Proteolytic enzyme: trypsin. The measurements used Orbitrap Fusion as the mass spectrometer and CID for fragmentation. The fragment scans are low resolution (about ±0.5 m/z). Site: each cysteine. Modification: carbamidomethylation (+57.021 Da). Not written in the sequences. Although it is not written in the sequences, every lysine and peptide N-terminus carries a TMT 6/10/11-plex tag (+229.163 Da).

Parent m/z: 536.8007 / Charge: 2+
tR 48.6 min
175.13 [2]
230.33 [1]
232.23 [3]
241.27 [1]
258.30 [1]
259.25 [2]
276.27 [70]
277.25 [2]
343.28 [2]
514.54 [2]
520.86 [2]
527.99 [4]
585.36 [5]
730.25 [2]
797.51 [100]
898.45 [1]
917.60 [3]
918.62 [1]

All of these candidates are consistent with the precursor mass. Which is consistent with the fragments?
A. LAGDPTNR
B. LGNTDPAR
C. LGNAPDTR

Selected: C, LGNAPDTR. Count of matched b and y ions: 4 for A, 5 for B and 8 for C.

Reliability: 0.99
Fragment ions: 175.13 [y1], 259.25 [y2-NH3], 276.27 [y2], 343.28 [b1], 514.54 [b3], 527.99 [precursor-H2O 2+], 585.36 [b4], 797.51 [b6], 898.45 [b7]